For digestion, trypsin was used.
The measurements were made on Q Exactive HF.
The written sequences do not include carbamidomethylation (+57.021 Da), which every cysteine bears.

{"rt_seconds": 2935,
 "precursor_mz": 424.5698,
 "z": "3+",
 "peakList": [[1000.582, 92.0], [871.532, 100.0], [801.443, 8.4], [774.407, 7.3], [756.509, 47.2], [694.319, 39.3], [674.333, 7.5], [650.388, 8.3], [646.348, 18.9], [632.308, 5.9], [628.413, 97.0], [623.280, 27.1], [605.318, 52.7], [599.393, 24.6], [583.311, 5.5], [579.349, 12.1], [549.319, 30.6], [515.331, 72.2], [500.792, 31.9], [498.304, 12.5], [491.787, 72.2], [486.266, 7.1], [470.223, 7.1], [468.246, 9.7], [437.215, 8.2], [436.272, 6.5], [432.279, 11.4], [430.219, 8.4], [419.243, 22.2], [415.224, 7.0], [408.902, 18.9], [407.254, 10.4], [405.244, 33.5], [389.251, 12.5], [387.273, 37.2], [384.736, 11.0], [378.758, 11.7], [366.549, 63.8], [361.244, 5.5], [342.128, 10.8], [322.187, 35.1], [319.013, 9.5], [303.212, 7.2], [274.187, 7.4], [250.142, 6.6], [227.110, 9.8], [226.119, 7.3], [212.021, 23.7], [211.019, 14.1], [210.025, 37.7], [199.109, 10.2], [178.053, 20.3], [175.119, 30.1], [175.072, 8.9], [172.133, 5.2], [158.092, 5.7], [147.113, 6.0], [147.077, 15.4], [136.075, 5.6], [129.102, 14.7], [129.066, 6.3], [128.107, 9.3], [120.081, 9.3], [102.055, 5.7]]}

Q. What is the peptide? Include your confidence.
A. SSPEDKLQLVR
Reliability: 0.99

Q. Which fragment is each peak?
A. immonium E 102.055, a2 147.077, y1-NH3 158.092, b2 175.072, y1 175.119, y2 274.187, int. PED 342.128, y9³⁺ 366.549, y6²⁺ 378.758, y3 387.273, y7²⁺ 436.272, int. PEDK 470.223, y8-H2O²⁺ 491.787, y4-NH3 498.304, y8²⁺ 500.792, y4 515.331, y9²⁺ 549.319, int. PEDKL 583.311, y5 628.413, y6 756.509, y7 871.532, y8 1000.582